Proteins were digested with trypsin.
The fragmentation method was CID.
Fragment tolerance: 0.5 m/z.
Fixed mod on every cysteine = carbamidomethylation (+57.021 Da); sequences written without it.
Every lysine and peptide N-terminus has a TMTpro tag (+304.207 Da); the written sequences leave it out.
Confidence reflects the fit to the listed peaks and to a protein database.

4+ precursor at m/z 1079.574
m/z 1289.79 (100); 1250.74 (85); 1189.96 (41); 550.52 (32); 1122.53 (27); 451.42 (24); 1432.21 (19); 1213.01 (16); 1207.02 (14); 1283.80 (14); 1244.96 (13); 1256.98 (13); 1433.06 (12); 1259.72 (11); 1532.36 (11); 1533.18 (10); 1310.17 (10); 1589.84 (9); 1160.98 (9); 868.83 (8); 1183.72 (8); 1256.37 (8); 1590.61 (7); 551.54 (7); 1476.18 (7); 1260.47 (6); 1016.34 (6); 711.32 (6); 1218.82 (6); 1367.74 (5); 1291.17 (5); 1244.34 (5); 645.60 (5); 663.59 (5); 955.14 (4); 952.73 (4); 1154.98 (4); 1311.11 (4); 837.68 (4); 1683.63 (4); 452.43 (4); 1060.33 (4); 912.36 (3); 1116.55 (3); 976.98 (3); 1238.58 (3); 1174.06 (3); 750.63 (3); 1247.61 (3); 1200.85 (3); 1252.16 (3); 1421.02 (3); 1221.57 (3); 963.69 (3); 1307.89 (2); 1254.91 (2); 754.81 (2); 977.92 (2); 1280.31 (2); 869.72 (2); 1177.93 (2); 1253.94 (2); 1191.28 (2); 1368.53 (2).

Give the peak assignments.
  451.42 y1 +K
  550.52 y2 +V
  663.59 y3 +L
  750.63 y4 +S
  837.68 y5 +S
  952.73 y6 +D
  963.69 b6
  1307.89 b10
  868.83 b14++
  1310.17 b19++
  1432.21 b21++ +DE
  1289.79 b10-H2O
  452.43 y1 isotope
  551.54 y2 isotope

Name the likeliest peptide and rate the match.
LSTIDESGSILSDISFDKTDESLDWDSSLVK (secure)

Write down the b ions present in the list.
b6, b10, b14, b19 and b21.

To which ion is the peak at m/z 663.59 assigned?
m/z 663.59 = y3; the last 3 residues (LVK), charge 1+.